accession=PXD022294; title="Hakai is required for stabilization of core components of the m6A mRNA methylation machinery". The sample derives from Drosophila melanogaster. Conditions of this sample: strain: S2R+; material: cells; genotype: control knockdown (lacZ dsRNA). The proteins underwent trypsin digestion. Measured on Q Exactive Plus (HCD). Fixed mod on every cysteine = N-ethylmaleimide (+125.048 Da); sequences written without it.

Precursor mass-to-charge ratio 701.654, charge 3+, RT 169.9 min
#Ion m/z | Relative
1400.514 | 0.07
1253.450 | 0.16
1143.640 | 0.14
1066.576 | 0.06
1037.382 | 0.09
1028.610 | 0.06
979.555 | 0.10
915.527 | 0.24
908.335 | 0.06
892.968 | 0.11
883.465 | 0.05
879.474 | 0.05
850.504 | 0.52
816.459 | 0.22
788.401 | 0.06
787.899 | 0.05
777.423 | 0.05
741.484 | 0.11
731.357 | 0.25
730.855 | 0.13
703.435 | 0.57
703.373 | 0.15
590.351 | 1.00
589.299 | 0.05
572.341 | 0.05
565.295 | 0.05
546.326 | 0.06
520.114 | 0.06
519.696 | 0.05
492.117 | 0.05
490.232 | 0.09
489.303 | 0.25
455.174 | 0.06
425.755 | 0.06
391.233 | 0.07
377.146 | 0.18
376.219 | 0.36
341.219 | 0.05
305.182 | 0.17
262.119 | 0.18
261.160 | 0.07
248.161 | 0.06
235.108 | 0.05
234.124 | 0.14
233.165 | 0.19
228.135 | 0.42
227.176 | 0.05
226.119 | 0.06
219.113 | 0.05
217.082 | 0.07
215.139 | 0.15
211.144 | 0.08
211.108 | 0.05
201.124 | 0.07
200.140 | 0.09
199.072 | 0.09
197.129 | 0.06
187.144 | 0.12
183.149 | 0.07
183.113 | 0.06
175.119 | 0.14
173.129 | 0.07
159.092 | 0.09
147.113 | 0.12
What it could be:
* INIPSQSDESEFITIAGTK with an iron(III) ion in place of three protons (+52.911 Da) (unlocalised)	90%
From protein: Drosophila dodeca-satellite protein 1 (Dp1, Q9U982)
Residues: 202-220
Taxon: Drosophila melanogaster
Neutral mass: 2101.940 Da
Peak annotations:
  147.113 y1
  183.149 internal IP-CO
  187.144 internal IT-CO
  197.129 internal IT-H2O
  199.072 internal ES-H2O
  200.140 a2
  211.108 b2-NH3
  211.144 internal IP
  215.139 internal IT
  217.082 internal ES
  228.135 b2
  233.165 internal FI-CO
  248.161 y2
  261.160 internal FI
  305.182 y3
  341.219 b3
  376.219 y4
  425.755 y8++
  489.303 y5
  572.341 y6-H2O
  590.351 y6
  703.435 y7
  850.504 y8
  908.335 b8
  979.555 y9
  1037.382 b9
  1066.576 y10
  1253.450 b11
  1400.514 b12